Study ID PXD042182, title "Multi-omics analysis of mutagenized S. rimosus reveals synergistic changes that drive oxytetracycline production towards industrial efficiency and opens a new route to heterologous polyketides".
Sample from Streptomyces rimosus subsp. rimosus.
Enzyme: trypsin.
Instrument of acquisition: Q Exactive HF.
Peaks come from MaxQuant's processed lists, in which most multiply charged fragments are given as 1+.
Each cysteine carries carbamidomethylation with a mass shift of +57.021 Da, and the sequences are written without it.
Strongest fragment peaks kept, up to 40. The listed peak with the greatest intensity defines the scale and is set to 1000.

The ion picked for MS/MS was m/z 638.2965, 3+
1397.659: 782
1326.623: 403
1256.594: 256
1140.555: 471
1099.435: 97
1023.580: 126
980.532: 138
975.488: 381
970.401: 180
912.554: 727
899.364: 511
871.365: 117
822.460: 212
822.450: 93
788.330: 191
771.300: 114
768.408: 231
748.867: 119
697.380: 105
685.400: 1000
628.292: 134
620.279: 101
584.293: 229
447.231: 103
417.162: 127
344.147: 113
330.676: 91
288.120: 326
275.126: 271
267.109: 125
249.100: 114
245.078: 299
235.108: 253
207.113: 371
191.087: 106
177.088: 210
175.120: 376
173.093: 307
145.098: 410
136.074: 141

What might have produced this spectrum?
{"TADEVAADCGTHPQATLR": "99%"}

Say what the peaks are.
145.098 = a2 | 173.093 = b2 | 175.120 = y1 | 245.078 = int(DE) | 288.120 = b3 | 344.147 = int(DEV) | 417.162 = b4 | 628.292 = y11^2+ | 685.400 = y6 | 748.867 = y14^2+ | 822.460 = y7 | 980.532 = y9 | 1140.555 = y10 | 1326.623 = y12 | 1397.659 = y13

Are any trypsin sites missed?
No missed cleavages.

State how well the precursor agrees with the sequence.
Calculated m/z: 638.2988; error: -3.6 ppm.